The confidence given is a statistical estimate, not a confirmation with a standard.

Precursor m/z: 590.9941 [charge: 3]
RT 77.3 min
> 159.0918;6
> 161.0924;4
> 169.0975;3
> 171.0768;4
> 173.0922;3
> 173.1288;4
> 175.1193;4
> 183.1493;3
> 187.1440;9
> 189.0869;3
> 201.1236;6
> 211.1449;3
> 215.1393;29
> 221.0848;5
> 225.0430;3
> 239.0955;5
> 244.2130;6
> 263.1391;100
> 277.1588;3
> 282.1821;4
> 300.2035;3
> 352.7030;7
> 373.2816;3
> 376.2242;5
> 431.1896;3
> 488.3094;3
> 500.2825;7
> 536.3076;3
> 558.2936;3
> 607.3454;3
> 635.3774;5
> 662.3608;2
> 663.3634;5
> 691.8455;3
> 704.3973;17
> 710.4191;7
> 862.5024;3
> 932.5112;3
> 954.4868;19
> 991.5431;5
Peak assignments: 954.4868 is b8; 704.3973 is y6; 500.2825 is b4; 710.4191 is b6; 352.7030 is y6 2+; 282.1821 is LPA internal; 536.3076 is y4; 607.3454 is y5; 932.5112 is y8; 558.2936 is PALFE internal
Ranked matches:
* IRETPLEDLPALFEK - 0.99
Chemical formula: C81H131N19O25; Calculated monoisotopic mass: 1769.9564 Da; Bond coverage: 7 of 14; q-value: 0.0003; From protein: Filopodin, putative (EHI_167130, C4LYB3); Residues: 1043-1057; Precursor neutral mass: 1769.960 Da
Further peaks fit a co-eluting peptide: STENLFDLIK, 2+, precursor 590.32. Ions: 189.0869 is b2; 373.2816 is y3; 488.3094 is y4; 635.3774 is y5; 862.5024 is y7; 991.5431 is y8

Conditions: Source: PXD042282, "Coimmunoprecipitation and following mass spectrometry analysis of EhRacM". Material from Entamoeba histolytica HM-1:IMSS was analysed. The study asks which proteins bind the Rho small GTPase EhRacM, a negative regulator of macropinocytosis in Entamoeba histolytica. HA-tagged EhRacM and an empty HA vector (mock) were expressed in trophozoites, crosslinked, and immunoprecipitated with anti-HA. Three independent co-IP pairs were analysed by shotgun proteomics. Protein cleavage by trypsin. The data come from Orbitrap Fusion Lumos.